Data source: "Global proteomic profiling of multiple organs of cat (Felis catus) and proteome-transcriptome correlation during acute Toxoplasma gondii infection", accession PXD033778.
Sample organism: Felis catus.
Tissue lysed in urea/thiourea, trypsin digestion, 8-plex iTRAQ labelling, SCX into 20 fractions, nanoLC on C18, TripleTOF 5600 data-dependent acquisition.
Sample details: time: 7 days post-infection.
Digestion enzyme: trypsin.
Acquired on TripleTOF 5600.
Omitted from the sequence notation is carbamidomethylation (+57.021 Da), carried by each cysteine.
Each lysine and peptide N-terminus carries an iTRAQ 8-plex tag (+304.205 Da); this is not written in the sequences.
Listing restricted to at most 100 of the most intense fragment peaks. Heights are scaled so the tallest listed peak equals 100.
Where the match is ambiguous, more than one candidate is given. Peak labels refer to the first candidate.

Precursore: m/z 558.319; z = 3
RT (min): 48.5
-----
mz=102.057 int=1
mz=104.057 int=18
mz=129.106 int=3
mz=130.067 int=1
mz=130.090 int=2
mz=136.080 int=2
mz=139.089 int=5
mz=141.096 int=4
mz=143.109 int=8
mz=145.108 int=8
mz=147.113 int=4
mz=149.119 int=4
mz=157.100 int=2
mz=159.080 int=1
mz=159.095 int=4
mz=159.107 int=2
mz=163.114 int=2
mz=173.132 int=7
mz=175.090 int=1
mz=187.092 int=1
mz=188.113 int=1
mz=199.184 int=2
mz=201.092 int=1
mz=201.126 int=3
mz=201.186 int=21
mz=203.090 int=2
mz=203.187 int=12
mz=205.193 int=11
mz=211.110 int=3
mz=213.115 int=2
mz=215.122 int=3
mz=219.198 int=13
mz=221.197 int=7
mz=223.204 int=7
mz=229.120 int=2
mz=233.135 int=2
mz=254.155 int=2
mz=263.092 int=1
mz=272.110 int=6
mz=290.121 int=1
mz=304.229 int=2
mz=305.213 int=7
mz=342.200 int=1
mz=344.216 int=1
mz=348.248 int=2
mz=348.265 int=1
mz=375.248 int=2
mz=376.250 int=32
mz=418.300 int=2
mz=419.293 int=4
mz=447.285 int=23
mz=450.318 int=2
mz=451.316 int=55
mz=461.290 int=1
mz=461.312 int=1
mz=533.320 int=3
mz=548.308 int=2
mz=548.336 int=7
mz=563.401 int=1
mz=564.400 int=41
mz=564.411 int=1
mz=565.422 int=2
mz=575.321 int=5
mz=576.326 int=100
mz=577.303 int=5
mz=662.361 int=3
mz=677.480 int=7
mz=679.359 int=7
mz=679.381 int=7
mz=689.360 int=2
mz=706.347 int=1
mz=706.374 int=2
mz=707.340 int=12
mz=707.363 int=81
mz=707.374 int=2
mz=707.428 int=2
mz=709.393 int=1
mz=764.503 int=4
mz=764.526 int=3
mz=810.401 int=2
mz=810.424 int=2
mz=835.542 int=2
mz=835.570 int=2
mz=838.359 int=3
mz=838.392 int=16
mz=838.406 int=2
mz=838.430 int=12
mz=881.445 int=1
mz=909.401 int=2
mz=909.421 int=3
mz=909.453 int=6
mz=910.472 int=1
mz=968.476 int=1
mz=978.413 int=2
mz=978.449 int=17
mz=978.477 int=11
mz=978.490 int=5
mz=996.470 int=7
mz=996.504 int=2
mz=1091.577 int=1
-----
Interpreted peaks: {"451.316": "y1", "564.400": "y2", "677.480": "y3", "764.526": "y4", "835.542": "y5", "376.250": "b1", "447.285": "b2", "576.326": "b3", "707.374": "b4", "838.406": "b5", "909.453": "b6", "996.470": "b7", "689.360": "b4-H2O", "978.477": "b7-H2O", "348.248": "a1", "419.293": "a2", "548.336": "a3", "881.445": "a6", "968.476": "a7", "305.213": "tag ion"}
Candidate peptides:
* AAEMMASLLK - very high, 99%
Formula: C59[13C]14H129N17[15N]2O20S2
Theoretical neutral mass: 1671.9513 Da
Backbone bonds with an ion: 9 of 9
Observed mass: 1671.935 Da
Order not fixed by the main ion series: none